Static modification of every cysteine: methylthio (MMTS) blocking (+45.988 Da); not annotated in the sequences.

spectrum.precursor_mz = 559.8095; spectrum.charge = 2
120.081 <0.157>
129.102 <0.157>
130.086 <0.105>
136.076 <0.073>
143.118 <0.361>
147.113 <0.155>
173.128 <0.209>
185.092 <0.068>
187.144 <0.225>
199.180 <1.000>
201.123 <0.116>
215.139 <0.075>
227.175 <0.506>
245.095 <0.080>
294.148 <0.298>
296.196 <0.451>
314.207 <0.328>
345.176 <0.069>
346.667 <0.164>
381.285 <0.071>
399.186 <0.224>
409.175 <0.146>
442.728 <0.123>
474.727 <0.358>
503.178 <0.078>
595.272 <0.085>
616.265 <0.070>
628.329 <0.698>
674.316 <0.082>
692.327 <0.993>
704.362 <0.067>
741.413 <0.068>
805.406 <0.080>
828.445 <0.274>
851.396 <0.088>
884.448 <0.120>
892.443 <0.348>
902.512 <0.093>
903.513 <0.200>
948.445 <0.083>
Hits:
- LLSLPSVDM[Oxidation]K (confidence 0.99)
Mods: oxidation on M9 | Error: -0.8 ppm | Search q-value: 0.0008
Interpreted peaks:
147.113 y1
294.148 y2
409.175 y3
595.272 y5
692.327 y6
346.667 y6++
805.406 y7
892.443 y8
227.175 b2
314.207 b3
129.102 y1-H2O
130.086 y1-NH3
345.176 y3-CH4SO
628.329 y6-CH4SO
674.316 y6-H2O
741.413 y7-CH4SO
828.445 y8-CH4SO
296.196 b3-H2O
199.180 a2
173.128 int LS-CO
185.092 int PS
201.123 int LS
399.186 int PSVD

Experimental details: Taxon: Marchantia polymorpha. Enzyme used for proteolysis: trypsin. Fragmentation was carried out by HCD, with Orbitrap Exploris 480 as the instrument.